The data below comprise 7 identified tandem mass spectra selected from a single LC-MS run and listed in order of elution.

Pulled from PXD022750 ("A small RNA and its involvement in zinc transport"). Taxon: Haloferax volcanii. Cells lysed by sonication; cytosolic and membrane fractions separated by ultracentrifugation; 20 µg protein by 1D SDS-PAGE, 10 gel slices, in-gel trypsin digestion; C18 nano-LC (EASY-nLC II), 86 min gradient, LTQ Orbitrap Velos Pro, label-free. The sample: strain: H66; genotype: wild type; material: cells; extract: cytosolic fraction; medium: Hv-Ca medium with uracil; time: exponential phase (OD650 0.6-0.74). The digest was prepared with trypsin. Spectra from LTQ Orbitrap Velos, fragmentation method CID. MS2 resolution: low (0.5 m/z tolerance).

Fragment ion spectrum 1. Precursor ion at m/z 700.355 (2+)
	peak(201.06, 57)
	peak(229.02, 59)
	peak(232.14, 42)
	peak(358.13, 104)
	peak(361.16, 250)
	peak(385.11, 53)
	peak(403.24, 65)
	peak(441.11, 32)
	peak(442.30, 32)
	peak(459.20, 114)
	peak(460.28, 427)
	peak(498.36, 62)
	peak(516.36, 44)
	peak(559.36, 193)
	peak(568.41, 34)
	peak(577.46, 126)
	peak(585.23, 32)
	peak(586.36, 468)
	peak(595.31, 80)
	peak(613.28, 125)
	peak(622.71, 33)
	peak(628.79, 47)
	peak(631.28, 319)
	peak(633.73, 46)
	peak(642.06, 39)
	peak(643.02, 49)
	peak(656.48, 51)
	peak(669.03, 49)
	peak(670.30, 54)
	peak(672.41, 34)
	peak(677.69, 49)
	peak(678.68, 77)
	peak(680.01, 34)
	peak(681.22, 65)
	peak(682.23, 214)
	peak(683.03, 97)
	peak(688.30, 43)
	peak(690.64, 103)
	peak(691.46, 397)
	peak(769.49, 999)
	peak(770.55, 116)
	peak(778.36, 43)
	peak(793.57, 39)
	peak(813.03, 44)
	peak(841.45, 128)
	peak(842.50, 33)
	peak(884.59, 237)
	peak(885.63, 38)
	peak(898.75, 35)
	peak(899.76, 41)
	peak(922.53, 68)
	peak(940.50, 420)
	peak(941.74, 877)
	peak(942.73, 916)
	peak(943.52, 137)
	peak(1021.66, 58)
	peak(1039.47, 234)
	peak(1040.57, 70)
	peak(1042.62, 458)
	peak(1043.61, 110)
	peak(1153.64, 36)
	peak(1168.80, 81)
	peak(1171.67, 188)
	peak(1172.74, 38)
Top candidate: DIETGDPIVVEGR
Reliability: 0.99
Precursor neutral mass: 1398.695 Da
Assignments: 201.06 is a2 | 229.02 is b2 | 232.14 is y2 | 358.13 is b3 | 361.16 is y3 | 442.30 is y4-H2O | 459.20 is b4 | 460.28 is y4 | 498.36 is b5-H2O | 516.36 is b5 | 559.36 is y5 | 577.46 is y11-H2O^2 | 586.36 is y11^2 | 613.28 is b6-H2O | 631.28 is b6 | 643.02 is y12^2 | 672.41 is y6 | 691.46 is precursor-H2O^2 | 769.49 is y7 | 770.55 is y7 13C | 841.45 is b8 | 842.50 is b8 13C | 884.59 is y8 | 885.63 is y8 13C | 922.53 is b9-H2O | 940.50 is b9 | 941.74 is y9 | 1021.66 is b10-H2O | 1039.47 is b10 | 1040.57 is b10 13C | 1042.62 is y10 | 1043.61 is y10 13C | 1153.64 is y11-H2O | 1168.80 is b11 | 1171.67 is y11 | 1172.74 is y11 13C

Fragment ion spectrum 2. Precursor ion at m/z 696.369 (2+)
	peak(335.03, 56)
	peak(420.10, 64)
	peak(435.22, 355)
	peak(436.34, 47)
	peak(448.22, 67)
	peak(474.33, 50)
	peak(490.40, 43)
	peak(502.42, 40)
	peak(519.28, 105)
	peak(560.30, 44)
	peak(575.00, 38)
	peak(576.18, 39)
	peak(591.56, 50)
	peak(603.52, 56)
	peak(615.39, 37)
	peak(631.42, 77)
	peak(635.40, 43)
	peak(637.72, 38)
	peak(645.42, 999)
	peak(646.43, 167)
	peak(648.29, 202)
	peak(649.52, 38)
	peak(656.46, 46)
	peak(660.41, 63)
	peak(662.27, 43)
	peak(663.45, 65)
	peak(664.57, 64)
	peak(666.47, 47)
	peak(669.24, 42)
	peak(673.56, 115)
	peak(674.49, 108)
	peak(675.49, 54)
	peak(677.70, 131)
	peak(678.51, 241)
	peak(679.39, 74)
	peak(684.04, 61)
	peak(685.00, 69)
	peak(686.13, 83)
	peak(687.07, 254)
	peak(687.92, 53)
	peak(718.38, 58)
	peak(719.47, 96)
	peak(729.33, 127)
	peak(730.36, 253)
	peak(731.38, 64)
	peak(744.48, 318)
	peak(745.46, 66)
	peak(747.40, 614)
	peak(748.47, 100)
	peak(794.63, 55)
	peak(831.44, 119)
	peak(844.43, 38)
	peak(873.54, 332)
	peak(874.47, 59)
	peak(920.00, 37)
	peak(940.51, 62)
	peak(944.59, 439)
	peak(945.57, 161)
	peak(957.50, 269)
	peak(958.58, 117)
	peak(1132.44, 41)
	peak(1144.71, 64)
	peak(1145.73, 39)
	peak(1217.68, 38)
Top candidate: GYNIAEVPIPYR
Reliability: 0.99
Precursor neutral mass: 1390.723 Da
Assignments: 335.03 is b3 | 435.22 is y3 | 436.34 is y3 13C | 448.22 is b4 | 519.28 is b5 | 645.42 is y5 | 646.43 is y5 13C | 648.29 is b6 | 729.33 is b7-H2O | 730.36 is b7-NH3 | 731.38 is b7-NH3 13C | 744.48 is y6 | 745.46 is y6 13C | 747.40 is b7 | 748.47 is b7 13C | 844.43 is b8 | 873.54 is y7 | 874.47 is y7 13C | 940.51 is b9-NH3 | 944.59 is y8 | 945.57 is y8 13C | 957.50 is b9 | 958.58 is b9 13C | 1217.68 is b11

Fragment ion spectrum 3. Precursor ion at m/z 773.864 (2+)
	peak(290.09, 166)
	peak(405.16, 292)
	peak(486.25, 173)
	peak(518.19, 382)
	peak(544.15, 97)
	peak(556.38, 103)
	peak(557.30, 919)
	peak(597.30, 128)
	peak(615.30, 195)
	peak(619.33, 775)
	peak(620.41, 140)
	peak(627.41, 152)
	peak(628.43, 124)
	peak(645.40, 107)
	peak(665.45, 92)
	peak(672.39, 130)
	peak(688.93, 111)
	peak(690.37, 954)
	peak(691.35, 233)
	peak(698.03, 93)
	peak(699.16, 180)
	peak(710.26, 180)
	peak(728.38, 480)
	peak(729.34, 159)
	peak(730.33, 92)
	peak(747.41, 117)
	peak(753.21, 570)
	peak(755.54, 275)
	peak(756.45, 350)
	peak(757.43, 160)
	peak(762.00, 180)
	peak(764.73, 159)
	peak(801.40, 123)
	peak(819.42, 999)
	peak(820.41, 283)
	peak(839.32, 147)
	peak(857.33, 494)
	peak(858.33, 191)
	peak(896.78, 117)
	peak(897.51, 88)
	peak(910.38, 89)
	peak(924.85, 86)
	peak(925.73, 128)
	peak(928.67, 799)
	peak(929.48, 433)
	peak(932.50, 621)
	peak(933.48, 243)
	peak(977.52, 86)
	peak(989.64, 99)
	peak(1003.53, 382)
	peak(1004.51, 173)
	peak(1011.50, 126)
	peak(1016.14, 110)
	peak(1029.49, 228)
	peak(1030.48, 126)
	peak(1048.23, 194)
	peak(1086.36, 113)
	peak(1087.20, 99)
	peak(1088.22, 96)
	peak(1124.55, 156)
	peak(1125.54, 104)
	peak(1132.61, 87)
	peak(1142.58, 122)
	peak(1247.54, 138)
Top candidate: GLEDEALEATLDDR
Reliability: 0.99
Precursor neutral mass: 1545.713 Da
Assignments: 290.09 is y2 | 405.16 is y3 | 518.19 is y4 | 544.15 is b5 | 597.30 is b6-H2O | 615.30 is b6 | 619.33 is y5 | 620.41 is y5 13C | 672.39 is y6-H2O | 688.93 is y12^2 | 690.37 is y6 | 691.35 is y6 13C | 728.38 is b7 | 729.34 is b7 13C | 764.73 is precursor-H2O^2 | 801.40 is y7-H2O | 819.42 is y7 | 820.41 is y7 13C | 839.32 is b8-H2O | 857.33 is b8 | 858.33 is b8 13C | 910.38 is b9-H2O | 932.50 is y8 | 933.48 is y8 13C | 1003.53 is y9 | 1004.51 is y9 13C | 1011.50 is b10-H2O | 1029.49 is b10 | 1030.48 is b10 13C | 1124.55 is b11-H2O | 1125.54 is b11-H2O 13C | 1132.61 is y10 | 1142.58 is b11 | 1247.54 is y11

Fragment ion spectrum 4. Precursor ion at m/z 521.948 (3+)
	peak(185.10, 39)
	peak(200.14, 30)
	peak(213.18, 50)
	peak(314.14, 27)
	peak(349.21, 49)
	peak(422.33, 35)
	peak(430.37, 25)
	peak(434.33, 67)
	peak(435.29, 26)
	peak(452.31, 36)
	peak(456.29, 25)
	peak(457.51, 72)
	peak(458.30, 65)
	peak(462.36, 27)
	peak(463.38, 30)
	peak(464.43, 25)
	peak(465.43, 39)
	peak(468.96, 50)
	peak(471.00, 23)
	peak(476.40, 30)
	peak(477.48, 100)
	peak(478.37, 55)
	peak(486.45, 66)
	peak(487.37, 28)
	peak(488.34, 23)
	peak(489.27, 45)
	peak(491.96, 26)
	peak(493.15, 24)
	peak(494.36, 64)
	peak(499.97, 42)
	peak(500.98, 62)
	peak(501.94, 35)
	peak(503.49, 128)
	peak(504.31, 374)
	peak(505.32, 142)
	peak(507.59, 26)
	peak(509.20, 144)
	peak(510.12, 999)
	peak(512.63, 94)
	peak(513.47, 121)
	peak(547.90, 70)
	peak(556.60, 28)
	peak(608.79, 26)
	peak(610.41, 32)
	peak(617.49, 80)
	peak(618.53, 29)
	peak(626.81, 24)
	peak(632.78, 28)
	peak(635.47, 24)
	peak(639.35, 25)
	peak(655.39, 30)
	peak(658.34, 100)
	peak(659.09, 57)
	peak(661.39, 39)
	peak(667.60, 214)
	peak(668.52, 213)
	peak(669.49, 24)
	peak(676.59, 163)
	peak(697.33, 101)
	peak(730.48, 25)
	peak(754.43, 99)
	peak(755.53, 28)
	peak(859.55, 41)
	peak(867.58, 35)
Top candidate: VLVLDDVLSTGGTM[Oxidation]K
Reliability: 0.99
Precursor neutral mass: 1562.822 Da
Assignments: 213.18 is b2 | 349.21 is y7^2 | 452.31 is y4 | 509.20 is y5 | 512.63 is y10^2 | 610.41 is y6 | 655.39 is b6 | 667.60 is y13-H2O^2 | 676.59 is y13^2 | 697.33 is y7 | 754.43 is b7 | 755.53 is b7 13C | 867.58 is b8

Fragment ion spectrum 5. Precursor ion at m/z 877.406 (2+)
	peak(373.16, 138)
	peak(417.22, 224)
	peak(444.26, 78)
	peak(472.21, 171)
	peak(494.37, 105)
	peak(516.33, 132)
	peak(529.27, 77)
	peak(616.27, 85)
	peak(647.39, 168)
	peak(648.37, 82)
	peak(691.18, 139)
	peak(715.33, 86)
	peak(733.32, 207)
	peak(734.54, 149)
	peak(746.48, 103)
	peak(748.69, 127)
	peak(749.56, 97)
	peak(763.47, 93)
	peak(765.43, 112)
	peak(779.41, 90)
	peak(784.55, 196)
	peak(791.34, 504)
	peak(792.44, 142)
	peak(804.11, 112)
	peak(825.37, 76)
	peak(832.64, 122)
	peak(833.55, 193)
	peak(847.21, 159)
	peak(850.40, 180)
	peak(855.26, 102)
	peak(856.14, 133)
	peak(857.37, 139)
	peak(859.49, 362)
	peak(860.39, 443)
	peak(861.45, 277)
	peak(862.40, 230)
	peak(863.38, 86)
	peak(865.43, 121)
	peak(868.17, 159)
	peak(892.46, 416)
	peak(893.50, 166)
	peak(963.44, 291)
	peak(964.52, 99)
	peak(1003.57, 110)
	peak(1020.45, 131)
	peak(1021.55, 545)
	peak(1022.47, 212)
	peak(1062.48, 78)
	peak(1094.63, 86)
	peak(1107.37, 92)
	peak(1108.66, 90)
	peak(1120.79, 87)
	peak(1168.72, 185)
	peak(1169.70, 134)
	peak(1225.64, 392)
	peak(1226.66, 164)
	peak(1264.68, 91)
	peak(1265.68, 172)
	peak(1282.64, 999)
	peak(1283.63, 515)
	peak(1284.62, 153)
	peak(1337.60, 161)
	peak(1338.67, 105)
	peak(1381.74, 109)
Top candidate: DAADVGGFETGSMVLER
Reliability: 0.99
Precursor neutral mass: 1752.797 Da
Assignments: 373.16 is b4 | 417.22 is y3 | 444.26 is a5 | 472.21 is b5 | 516.33 is y4 | 529.27 is b6 | 647.39 is y5 | 648.37 is y5 13C | 715.33 is b8-H2O | 733.32 is b8 | 784.55 is y15^2 | 791.34 is y7 | 792.44 is y7 13C | 892.46 is y8 | 893.50 is y8 13C | 963.44 is b10 | 964.52 is b10 13C | 1020.45 is b11 | 1021.55 is y9 | 1022.47 is y9 13C | 1107.37 is b12 | 1168.72 is y10 | 1169.70 is y10 13C | 1225.64 is y11 | 1226.66 is y11 13C | 1282.64 is y12 | 1283.63 is y12 13C | 1337.60 is b14 | 1338.67 is b14 13C | 1381.74 is y13

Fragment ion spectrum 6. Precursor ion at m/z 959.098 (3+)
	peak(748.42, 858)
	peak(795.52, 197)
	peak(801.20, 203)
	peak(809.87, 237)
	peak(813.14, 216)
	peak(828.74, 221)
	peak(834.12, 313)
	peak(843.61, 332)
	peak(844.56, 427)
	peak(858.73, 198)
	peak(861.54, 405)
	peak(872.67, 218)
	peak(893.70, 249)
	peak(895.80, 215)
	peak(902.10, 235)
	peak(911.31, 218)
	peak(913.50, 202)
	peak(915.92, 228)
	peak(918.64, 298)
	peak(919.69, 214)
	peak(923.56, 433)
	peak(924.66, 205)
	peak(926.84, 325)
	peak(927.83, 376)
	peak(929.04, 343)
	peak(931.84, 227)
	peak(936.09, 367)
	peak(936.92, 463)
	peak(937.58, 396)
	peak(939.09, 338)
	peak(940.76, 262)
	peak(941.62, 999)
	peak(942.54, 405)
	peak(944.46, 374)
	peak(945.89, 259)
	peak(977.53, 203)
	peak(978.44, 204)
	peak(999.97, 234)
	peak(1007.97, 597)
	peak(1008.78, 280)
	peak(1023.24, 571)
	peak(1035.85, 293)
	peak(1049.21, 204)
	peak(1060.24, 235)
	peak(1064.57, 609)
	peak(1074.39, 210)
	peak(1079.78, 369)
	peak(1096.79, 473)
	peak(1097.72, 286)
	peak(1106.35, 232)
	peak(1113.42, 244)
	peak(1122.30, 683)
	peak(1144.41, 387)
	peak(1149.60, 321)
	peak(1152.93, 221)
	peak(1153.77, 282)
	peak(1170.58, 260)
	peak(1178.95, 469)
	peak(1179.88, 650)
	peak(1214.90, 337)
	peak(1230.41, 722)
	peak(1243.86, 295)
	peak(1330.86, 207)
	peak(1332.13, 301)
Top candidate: DEAYVDIEM[Oxidation]ANWEDVAM[Oxidation]LPVYNQK
Reliability: 0.90
Precursor neutral mass: 2874.272 Da
Assignments: 748.42 is y6 | 843.61 is y7-H2O | 861.54 is y7 | 1007.97 is b17^2 | 1035.85 is y17^2 | 1064.57 is b18^2 or b9-H2O | 1079.78 is y9 | 1113.42 is b19^2 | 1149.60 is y19^2 | 1153.77 is b10 or b20-H2O^2 | 1178.95 is y10

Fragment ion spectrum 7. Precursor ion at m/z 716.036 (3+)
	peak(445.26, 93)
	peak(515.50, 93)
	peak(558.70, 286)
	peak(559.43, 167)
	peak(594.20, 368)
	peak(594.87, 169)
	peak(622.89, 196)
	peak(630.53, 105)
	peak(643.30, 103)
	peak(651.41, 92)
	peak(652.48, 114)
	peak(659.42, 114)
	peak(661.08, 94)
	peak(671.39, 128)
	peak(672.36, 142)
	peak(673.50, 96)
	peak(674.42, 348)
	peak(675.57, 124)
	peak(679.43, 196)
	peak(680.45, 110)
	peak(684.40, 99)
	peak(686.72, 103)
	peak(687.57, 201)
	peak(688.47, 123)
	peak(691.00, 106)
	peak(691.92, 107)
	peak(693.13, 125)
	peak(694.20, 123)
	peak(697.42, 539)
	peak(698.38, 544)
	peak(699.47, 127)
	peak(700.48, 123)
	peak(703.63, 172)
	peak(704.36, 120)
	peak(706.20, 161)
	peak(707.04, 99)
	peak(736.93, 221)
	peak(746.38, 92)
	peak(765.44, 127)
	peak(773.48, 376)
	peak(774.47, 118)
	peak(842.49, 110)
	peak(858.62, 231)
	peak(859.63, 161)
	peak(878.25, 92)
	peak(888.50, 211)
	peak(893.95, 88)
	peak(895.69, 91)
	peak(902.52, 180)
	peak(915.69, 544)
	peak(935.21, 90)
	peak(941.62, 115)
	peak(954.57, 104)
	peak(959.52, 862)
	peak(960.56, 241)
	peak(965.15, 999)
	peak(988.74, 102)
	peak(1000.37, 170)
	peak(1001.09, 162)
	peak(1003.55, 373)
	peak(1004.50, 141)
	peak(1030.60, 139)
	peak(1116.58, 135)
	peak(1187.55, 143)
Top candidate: SPLFSEAGVDLAGEVDELVAK
Reliability: 0.99
Precursor neutral mass: 2145.086 Da
Assignments: 445.26 is b4 | 559.43 is y5 | 594.20 is b12^2 | 622.89 is b13^2 | 643.30 is b6-H2O | 674.42 is y6 | 675.57 is y6 13C | 679.43 is y13^2 | 687.57 is b14^2 | 704.36 is a7 | 736.93 is b15^2 | 773.48 is y7 | 774.47 is y7 13C | 888.50 is b9 | 902.52 is y8 | 915.69 is b18^2 | 959.52 is y9 | 960.56 is y9 13C | 965.15 is b19^2 | 1003.55 is b10 | 1004.50 is b10 13C | 1030.60 is y10 | 1116.58 is b11 | 1187.55 is b12